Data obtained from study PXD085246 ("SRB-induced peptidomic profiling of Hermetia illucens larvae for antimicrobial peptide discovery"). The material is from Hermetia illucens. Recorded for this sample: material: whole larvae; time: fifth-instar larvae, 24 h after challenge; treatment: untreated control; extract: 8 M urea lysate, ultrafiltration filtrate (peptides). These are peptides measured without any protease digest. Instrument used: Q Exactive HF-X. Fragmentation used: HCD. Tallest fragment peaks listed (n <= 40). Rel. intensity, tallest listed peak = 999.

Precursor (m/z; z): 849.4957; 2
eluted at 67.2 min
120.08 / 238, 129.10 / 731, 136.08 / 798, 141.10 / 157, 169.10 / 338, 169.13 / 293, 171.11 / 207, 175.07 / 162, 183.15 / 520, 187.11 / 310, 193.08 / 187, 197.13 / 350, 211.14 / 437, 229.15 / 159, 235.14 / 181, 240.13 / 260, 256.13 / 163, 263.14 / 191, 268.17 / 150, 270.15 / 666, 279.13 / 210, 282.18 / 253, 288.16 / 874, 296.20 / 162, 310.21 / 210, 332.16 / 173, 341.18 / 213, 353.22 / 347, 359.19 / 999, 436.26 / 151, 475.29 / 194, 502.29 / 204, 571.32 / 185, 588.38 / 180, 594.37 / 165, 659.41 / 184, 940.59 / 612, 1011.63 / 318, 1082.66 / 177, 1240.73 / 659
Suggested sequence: SSLAVGTAAPALALGAKSI
Reliability: 99%
Lower-ranked matches: none close
Modified residues: none
Mass error: +2.7 ppm
Share of listed intensity explained: 46%
Backbone bonds with an ion: 9 of 18
Source protein: Uncharacterized protein (HERILL_LOCUS8358, A0A7R8URQ8)
Observed mass: 1696.977 Da
Labelled peaks:
| m/z | ion |
|---|---|
| 175.07 | b_2 |
| 240.13 | internal AAP |
| 270.15 | b_3-H2O |
| 282.18 | internal PAL |
| 288.16 | b_3 |
| 341.18 | b_4-H2O |
| 353.22 | internal APAL |
| 359.19 | b_4 |
| 475.29 | y_5 |
| 659.41 | y_7 |
| 940.59 | y_10 |
| 1011.63 | y_11 |
| 1082.66 | y_12 |
| 1240.73 | y_14 |